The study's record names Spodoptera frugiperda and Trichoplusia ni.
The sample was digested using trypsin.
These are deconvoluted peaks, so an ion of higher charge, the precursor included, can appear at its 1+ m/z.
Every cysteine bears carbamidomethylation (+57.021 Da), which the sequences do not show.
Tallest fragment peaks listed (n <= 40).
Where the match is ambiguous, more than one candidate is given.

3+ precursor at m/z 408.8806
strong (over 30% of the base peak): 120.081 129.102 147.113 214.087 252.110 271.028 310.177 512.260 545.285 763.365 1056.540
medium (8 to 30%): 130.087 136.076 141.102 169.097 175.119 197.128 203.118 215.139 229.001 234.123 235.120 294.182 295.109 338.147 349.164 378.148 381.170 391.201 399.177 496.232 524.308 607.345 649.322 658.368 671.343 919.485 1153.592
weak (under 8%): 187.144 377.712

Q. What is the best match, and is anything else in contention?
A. APHNFLHNFK (prob. 99%)

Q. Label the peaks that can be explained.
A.
mz,ion
120.081,imm. F
129.102,y1-H2O
130.087,y1-NH3
141.102,a2
147.113,y1
169.097,b2
294.182,y2
349.164,int. PHN
391.201,y3-NH3
399.177,int. HNF
496.232,int. PHNF
512.260,int. HNFL
545.285,y4
658.368,y5
919.485,y7
1056.540,y8
1153.592,y9

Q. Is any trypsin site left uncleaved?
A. None were missed.

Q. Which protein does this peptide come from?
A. Elongator complex protein 2 (LOC113504443, A0A7E5WQA6, Trichoplusia ni), residues 455 to 464.